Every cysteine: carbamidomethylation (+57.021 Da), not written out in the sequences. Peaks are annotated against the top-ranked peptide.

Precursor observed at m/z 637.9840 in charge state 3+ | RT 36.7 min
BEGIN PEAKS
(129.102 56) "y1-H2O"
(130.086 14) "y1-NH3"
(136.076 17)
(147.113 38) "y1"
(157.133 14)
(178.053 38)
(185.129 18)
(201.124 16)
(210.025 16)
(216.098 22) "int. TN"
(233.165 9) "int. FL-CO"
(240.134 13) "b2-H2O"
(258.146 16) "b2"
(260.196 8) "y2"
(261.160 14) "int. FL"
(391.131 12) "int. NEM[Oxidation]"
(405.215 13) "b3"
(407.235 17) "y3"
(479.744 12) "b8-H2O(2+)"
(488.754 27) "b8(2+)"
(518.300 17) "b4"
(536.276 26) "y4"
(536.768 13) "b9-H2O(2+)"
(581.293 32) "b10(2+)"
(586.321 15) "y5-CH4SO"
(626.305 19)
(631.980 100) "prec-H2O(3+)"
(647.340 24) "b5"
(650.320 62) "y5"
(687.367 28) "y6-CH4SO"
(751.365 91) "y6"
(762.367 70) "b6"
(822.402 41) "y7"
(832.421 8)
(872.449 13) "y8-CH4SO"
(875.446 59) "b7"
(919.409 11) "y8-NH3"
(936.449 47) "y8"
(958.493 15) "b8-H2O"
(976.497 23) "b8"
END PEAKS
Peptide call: KEFLEDLTNATNEM[Oxidation]IK (0.99)
Mods: oxidation on M14 | Precursor mass error: +0.3 ppm | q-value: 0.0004 | Organism: Dictyostelium discoideum | Observed mass: 1910.930 Da

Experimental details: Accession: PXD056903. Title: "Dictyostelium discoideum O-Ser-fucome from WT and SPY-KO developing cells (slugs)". The sample was prepared from Dictyostelium discoideum. Experimental condition: strain: AX3; genotype: wild type; treatment: immunoprecipitation with anti-O-Ser-fucose antibody; extract: anti-FOS immunoprecipitate. Digested with trypsin. Acquisition details: instrument Q Exactive Plus, fragmentation HCD.